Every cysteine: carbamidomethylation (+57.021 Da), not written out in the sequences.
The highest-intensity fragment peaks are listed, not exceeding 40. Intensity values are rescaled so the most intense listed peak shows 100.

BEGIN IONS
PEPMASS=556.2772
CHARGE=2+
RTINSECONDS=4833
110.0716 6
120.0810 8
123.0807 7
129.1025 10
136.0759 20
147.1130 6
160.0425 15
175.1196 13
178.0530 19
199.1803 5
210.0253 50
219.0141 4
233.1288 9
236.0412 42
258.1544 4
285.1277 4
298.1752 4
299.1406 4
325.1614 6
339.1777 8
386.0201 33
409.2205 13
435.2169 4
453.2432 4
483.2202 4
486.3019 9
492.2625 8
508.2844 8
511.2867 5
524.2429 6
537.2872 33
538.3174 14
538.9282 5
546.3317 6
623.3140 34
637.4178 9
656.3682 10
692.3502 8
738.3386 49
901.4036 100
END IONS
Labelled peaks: y1 +R 175.1196; y3 +FS 409.2205; y4 +D 524.2429; y5 +V 623.3140; y6 +D 738.3386; y7 +Y 901.4036; imm(F) 120.0810; imm(Y) 136.0759
Call: LPYDVDFSR, 99%
Modifications: none | Error: +4.7 ppm | Matched intensity: 40% | Bonds covered: 6 of 8 | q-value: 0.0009 | Protein match: Phosphatidic acid phosphatase type 2/haloperoxidase domain-containing protein (CHLRE_03g150050v5, A0A2K3DVP1)

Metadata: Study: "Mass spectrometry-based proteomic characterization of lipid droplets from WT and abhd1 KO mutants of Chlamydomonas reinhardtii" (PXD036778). Taxon: Chlamydomonas reinhardtii. Lipid droplets isolated by sucrose gradient flotation from French-press lysed N-starved cells, detergent and salt washed, trypsin digested, nanoLC-MS/MS on Q Exactive HF, label-free. Peptides were produced with trypsin as the protease. Instrument | Q Exactive HF.